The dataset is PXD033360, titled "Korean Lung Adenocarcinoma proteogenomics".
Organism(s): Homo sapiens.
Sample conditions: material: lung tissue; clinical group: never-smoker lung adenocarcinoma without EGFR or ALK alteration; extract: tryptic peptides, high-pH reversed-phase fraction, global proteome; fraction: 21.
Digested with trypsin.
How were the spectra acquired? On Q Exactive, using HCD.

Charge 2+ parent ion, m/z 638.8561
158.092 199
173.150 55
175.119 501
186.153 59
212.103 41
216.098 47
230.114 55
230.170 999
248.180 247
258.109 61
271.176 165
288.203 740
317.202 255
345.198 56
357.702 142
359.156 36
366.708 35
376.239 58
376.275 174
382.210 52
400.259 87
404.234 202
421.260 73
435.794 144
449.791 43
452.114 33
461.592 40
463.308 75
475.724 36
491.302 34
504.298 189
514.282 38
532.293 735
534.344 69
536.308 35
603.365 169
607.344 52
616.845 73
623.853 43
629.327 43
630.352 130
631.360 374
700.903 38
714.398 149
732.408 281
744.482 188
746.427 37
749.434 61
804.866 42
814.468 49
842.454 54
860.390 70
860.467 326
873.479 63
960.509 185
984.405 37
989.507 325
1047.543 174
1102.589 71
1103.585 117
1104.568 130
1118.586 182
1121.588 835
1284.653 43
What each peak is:
| m/z | ion |
|---|---|
| 175.119 | y1 +R |
| 288.203 | y2 +L |
| 873.479 | y7 |
| 960.509 | y8 +S |
| 317.202 | b1 +(tmt)-S |
| 404.234 | b2 +S |
| 532.293 | b3 +Q |
| 631.360 | b4 +V |
| 732.408 | b5 +T |
| 860.467 | b6 +Q |
| 989.507 | b7 +E |
| 1102.589 | b8 +L |
| 158.092 | y1-NH3 |
| 271.176 | y2-NH3 |
| 629.327 | y5-NH3 |
| 514.282 | b3-H2O |
| 714.398 | b5-H2O |
| 842.454 | b6-H2O |
| 376.239 | a2 |
| 504.298 | a3 |
| 603.365 | a4 |
| 212.103 | internal TQ-H2O |
| 216.098 | internal SQ |
| 230.114 | internal TQ |
| 258.109 | internal QE |
| 359.156 | internal TQE |
| 230.170 | cleaved tag |
Top hit: (tmt)-SSQVTQELR
Posterior probability: 99%
Mods: a TMT 6/10/11-plex tag on the N-terminus
Molecular formula: C50[13C]4H94N15[15N]O19
Protein: Apolipoprotein E (APOE, P02649)
Location: 71-79
Taxon: Homo sapiens